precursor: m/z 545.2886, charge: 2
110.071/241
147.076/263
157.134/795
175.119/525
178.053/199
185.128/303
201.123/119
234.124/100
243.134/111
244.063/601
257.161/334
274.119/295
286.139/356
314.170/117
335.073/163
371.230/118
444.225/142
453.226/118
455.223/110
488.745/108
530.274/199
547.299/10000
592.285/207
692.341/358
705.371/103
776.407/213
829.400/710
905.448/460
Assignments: y4 = 455.223, y5 = 592.285, y6 = 705.371, y7 = 776.407, y8 = 905.448, y8++ = 453.226, b2 = 185.128, b3 = 314.170, y2-H2O = 243.134, y8-H2O++ = 444.225, a2 = 157.134, imm(H) = 110.071
Best candidate: AIEALHGHEL
Reliability: 0.95
Mods: none; Calculated mass: 1088.5615 Da; Precursor error: +1.1 ppm; Bonds covered: 5 of 9; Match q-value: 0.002; Protein: RNA-binding protein 14 (RBM14, Q96PK6); Position in protein: 51-60; Taxon: Homo sapiens; Termini: one end was not made by the enzyme; Residues whose order the peaks leave open: A1-I2, G7-L10

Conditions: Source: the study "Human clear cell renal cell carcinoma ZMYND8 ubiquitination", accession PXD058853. Origin (species): Homo sapiens. The sample: strain: HEK293T; material: cell lysate immunoprecipitate; genotype: overexpression of tagged ZMYND8, ubiquitin and SPOP. Digestion of the proteins employed trypsin. The mass spectrometer was LTQ Orbitrap Elite. Fragment m/z values are singly charged equivalents where a charge could be assigned, and as recorded otherwise.